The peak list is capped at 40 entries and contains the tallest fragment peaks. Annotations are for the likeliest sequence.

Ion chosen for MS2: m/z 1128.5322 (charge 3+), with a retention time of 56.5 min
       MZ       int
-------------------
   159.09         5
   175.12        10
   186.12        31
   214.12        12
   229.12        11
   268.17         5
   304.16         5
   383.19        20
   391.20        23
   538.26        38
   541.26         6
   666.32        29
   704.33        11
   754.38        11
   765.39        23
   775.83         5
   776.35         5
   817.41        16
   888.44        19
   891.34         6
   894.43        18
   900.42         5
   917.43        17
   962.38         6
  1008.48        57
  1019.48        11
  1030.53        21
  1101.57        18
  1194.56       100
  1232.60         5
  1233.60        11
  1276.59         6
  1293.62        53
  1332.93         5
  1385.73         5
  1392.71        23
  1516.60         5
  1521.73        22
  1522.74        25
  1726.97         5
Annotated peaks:
175.12	y1
304.16	y2
391.20	y3
538.26	y4
666.32	y5
765.39	y6
383.19	y6++
894.43	y7
1008.48	y8
1194.56	y9
1293.62	y10
1392.71	y11
1521.73	y12
214.12	b2
754.38	b8
917.43	b9
1030.53	b10
1101.57	b11
1232.60	b12
1276.59	y10-NH3
900.42	b9-NH3
186.12	a2
229.12	int ID
268.17	int PGI
541.26	int PGIDSA
159.09	imm W
1522.74	y12 M+1
Candidate: NVPGIDSAYLAMDTEEGVEVVWNEVQFSER (99%)
PTMs: none; Precursor error: +2.5 ppm; Intensity explained: 84%; Cleavages seen: 18 of 29; Protein: Nuclear receptor-binding protein (NRBP1, Q9UHY1); Residues: 75-104; Protein's organism: Homo sapiens; Stretches of unproven order: N1-V2, P3-A8, D13-V18

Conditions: Taxonomy: Homo sapiens. Protein cleavage by trypsin. Fragmentation = HCD.